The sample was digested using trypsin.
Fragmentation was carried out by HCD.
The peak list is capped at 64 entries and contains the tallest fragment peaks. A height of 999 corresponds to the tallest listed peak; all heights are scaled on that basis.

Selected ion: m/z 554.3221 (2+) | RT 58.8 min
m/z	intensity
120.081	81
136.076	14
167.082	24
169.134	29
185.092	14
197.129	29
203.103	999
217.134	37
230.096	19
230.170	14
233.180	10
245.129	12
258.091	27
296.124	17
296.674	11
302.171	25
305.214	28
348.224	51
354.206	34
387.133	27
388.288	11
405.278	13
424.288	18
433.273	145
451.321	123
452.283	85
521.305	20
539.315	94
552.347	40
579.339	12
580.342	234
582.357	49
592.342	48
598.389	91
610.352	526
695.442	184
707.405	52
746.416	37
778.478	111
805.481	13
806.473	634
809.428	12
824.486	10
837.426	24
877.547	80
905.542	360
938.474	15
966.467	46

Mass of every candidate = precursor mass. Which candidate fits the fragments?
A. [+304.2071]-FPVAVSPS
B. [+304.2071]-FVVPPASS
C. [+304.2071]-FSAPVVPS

Option C: [+304.2071]-FSAPVVPS.

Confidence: very high
Interpreted peaks: 120.081 imm F; 169.134 int(PV-CO); 185.092 y2-H2O; 197.129 int(PV); 203.103 y2; 302.171 y3; 305.214 tag ion; 424.288 a1; 452.283 b1; 521.305 b2-H2O; 539.315 b2; 582.357 a3; 592.342 b3-H2O; 610.352 b3; 707.405 b4; 778.478 a5; 806.473 b5; 877.547 a6; 905.542 b6